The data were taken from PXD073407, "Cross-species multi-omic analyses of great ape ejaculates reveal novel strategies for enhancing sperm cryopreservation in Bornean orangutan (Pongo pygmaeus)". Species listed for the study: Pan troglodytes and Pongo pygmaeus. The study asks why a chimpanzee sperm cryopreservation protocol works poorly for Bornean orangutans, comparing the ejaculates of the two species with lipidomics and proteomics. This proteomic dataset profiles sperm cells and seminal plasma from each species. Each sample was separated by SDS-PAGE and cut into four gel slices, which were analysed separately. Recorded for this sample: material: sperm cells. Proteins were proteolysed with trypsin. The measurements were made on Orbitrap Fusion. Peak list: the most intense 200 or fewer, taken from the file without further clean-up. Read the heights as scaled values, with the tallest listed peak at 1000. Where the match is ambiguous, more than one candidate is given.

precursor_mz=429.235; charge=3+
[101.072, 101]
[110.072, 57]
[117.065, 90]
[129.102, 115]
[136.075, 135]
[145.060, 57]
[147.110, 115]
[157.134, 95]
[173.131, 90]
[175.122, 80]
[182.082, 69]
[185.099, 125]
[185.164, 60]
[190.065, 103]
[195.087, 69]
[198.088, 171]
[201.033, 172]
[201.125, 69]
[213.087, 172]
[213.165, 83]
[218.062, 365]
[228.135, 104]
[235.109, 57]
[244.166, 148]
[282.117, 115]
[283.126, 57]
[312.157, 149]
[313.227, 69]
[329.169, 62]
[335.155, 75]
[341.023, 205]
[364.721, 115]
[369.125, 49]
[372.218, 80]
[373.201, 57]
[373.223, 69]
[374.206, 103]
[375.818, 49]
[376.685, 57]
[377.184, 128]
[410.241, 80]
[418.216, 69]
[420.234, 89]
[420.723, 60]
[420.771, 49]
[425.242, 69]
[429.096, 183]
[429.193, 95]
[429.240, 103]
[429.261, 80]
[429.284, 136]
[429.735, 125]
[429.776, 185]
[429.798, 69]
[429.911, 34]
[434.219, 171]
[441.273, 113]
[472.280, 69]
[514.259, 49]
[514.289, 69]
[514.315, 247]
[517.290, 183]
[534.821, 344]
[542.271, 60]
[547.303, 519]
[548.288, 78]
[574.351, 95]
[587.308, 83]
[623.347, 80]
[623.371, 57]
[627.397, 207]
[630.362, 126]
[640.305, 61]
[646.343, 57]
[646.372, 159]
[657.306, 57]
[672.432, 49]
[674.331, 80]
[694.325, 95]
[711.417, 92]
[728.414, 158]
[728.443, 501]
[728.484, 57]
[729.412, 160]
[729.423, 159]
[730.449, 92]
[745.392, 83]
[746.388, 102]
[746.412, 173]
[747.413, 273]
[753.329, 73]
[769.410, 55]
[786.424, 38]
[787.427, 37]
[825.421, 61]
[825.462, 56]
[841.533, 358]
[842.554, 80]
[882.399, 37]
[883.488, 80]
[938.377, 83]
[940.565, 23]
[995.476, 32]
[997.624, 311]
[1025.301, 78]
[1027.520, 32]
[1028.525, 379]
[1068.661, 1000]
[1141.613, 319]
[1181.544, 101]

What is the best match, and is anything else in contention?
{"GC(+57.02)AGVITLNRPK": 0.90}

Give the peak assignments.
129.102 y1-H2O+; 147.110 y1+; 190.065 a2+; 218.062 b2+; 228.135 internal AGV; 244.166 y2+; 364.721 y6++; 429.240 precursor+++; 514.315 y4+; 534.821 y10++; 627.397 y5+; 711.417 y6-NH3+; 728.443 y6+; 841.533 y7+; 997.624 y9+; 1068.661 y10+

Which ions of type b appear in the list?
b2.

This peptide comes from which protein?
3-hydroxyisobutyryl-CoA hydrolase (HIBCH, H2QJ54, Pan troglodytes), residues 44 to 55 (not unique: other genes encoding it, 1).